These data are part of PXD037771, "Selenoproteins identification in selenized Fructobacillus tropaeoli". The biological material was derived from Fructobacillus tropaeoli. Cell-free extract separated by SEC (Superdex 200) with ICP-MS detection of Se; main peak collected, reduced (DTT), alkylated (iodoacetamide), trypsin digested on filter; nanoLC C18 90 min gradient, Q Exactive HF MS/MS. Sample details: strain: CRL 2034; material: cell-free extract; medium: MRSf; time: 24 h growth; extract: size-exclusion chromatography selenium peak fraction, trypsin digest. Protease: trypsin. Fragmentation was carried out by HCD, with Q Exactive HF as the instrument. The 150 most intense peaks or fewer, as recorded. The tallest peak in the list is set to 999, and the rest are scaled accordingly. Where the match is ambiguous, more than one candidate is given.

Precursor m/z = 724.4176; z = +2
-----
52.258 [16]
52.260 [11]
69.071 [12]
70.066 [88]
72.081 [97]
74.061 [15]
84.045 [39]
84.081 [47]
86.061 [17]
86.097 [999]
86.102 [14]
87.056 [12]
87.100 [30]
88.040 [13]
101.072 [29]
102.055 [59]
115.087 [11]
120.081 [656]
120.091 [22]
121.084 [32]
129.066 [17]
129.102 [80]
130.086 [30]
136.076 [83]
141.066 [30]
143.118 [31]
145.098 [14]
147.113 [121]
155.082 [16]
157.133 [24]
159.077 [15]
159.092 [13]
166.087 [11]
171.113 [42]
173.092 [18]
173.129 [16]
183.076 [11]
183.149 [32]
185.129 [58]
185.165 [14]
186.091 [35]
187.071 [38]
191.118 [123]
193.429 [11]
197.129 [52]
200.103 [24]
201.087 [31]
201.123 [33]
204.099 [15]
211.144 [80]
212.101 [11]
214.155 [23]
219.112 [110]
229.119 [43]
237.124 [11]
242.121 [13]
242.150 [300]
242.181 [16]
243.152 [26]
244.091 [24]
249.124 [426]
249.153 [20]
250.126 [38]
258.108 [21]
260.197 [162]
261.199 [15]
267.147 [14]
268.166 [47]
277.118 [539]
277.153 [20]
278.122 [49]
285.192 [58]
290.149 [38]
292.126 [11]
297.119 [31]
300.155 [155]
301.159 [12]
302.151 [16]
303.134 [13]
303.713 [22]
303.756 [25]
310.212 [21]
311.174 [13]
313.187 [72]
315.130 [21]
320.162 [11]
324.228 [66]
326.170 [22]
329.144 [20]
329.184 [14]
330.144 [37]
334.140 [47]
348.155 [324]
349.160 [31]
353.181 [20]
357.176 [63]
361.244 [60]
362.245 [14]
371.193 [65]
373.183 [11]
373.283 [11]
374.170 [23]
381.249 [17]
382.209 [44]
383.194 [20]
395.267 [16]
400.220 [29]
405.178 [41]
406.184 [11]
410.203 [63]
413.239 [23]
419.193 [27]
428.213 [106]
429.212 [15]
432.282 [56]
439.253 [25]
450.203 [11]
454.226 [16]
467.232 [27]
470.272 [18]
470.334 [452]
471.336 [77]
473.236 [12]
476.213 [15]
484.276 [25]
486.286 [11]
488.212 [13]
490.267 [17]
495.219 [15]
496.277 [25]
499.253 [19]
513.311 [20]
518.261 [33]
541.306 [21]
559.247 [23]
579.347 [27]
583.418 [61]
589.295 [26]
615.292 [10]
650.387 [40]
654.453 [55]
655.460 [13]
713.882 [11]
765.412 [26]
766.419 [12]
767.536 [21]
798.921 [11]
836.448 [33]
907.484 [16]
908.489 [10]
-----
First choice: FEAFADLALPILK
How sure: 0.90
Not ruled out: n/a
Mods: none | Elemental formula: C71H110N14O18 | Calculated monoisotopic mass: 1446.8123 Da | Precursor mass error: +5.8 ppm | Share of listed intensity explained: 68% | Bond coverage: 10 of 12
Annotated peaks: immonium L/I (86.10); immonium F (120.08); b2 (277.12); y4 (470.33); a2 (249.12); b3 (348.16); y2 (260.20); int ADL (300.16); int AF-CO (191.12); y1 (147.11); int AF (219.11); immonium P (70.07); int LP (211.14); y1-H2O (129.10); y4 13C (471.34); int LPI (324.23); int ADLA (371.19); y5 (583.42); immonium E (102.06); int LA (185.13); y6 (654.45); b2 13C (278.12); int FAD (334.14); immonium K-NH3 (84.08); int DL (229.12); int AFAD (405.18); immonium E-H2O (84.05); int AD (187.07); a2 13C (250.13); int AFA (290.15); b3-H2O (330.14); int DL-CO (201.12); immonium F 13C (121.08); int LP-CO (183.15); int EA (201.09); b3 13C (349.16); immonium L/I 13C (87.10); y1-NH3 (130.09); int EAFA (419.19); a4 (467.23); int LA-CO (157.13); int DLAL (413.24); y7 (767.54); int EA-CO (173.09); int LALP (395.27); y2 13C (261.20); int AD-CO (159.08); b4 (495.22); y6 13C (655.46); immonium D (88.04); int ADL 13C (301.16); y3 (373.28); int AFAD 13C (406.18); a3 (320.16); int EA-H2O (183.08)